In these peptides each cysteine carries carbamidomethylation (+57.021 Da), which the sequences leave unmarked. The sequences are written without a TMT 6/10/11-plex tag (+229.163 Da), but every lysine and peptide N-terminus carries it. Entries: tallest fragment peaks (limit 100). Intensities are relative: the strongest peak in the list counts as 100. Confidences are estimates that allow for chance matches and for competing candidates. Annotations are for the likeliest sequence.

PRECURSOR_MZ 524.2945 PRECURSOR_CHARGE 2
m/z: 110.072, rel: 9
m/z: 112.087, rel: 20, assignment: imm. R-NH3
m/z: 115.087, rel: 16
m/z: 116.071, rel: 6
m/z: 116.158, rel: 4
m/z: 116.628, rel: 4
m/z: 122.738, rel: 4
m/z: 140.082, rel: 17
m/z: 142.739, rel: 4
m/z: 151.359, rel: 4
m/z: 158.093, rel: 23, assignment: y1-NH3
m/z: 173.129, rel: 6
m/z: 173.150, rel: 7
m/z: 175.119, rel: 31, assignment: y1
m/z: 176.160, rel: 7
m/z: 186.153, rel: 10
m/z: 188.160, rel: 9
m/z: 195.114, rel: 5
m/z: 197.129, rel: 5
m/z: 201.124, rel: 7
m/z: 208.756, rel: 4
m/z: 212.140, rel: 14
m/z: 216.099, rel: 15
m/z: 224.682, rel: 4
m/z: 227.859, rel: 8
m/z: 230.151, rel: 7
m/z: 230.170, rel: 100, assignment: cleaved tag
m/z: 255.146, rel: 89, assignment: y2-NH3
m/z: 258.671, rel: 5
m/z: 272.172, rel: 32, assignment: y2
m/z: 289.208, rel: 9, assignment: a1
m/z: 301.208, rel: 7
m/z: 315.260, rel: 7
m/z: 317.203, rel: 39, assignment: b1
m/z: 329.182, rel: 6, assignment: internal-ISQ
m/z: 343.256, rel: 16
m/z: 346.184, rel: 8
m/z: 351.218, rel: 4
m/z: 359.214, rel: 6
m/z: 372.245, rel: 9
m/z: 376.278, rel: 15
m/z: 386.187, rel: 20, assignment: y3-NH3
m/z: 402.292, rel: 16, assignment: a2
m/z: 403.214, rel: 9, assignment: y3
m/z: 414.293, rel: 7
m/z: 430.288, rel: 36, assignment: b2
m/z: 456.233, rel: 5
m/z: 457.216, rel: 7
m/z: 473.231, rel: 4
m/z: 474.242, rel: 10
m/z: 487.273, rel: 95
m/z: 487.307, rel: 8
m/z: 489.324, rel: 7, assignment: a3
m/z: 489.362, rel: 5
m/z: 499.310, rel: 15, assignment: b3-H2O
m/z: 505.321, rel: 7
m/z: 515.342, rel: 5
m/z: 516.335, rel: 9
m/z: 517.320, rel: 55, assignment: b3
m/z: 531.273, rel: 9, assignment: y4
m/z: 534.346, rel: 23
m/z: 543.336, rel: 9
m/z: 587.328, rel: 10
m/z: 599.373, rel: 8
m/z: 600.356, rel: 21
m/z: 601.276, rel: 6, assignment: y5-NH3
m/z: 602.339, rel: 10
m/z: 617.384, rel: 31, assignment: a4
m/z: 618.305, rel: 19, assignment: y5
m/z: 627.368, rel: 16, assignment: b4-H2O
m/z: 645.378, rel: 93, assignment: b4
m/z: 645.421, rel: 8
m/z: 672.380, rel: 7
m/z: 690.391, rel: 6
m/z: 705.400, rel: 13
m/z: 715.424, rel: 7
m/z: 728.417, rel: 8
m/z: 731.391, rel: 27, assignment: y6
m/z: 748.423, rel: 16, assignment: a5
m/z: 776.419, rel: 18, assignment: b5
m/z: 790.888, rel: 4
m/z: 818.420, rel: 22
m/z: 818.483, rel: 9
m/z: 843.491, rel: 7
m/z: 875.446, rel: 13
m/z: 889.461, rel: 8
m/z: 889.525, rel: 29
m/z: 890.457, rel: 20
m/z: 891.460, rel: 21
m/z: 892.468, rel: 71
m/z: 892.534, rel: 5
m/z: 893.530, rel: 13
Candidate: SISQMPR [0.99]
Modifications: only the fixed ones
Formula: C41[13C]4H79N12[15N]O13S
Calculated monoisotopic mass: 1046.5746 Da
Error: -0.1 ppm
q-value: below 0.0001
Neutral mass: 1046.574 Da
Order taken from the database: none

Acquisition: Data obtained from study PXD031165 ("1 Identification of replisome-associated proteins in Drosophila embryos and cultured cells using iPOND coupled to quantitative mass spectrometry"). Derived from Drosophila melanogaster. Conditions of this sample: extract: iPOND streptavidin pull-down of EdU-labelled nascent chromatin; multiplexed conditions: EdU pulse and thymidine chase replicates. Proteolytic enzyme: trypsin. MS2 fragmentation method: HCD.